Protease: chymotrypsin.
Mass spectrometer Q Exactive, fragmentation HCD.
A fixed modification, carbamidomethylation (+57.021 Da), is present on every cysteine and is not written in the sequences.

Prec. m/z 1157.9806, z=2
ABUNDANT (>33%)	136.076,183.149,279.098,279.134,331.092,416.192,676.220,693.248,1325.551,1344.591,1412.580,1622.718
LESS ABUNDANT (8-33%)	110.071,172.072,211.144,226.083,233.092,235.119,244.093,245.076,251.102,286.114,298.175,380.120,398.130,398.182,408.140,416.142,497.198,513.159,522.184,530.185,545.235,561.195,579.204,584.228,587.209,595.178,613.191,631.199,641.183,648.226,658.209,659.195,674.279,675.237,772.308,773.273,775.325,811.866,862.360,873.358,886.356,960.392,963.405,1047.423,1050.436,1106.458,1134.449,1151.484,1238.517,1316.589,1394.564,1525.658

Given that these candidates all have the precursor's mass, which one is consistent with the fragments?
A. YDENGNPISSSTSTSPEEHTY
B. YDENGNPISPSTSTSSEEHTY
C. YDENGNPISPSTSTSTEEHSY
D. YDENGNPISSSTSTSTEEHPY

YDENGNPISSSTSTSTEEHPY, labeled D.

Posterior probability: 0.99
Peak annotations: 279.13 [y2], 416.19 [y3], 545.24 [y4], 674.28 [y5], 775.33 [y6], 862.36 [y7], 963.41 [y8], 1050.44 [y9], 1151.48 [y10], 1238.52 [y11], 1325.55 [y12], 1412.58 [y13], 1525.66 [y14], 1622.72 [y15], 811.87 [y15(2+)], 279.10 [b2], 408.14 [b3], 522.18 [b4], 579.20 [b5], 693.25 [b6], 398.18 [y3-18], 1394.56 [y13-18], 561.20 [b5-18], 675.24 [b6-18], 676.22 [b6-17], 773.27 [b7-17], 886.36 [b8-17], 251.10 [a2], 172.07 [int(NG)], 183.15 [int(PI-28)], 211.14 [int(PI)], 226.08 [int(EN-18)], 235.12 [int(HP)], 244.09 [int(EN)], 245.08 [int(DE)], 286.11 [int(NGN)], 298.18 [int(PIS)], 416.14 [int(DENG)], 497.20 [int(TEEH)], 110.07 [imm. H], 136.08 [imm. Y]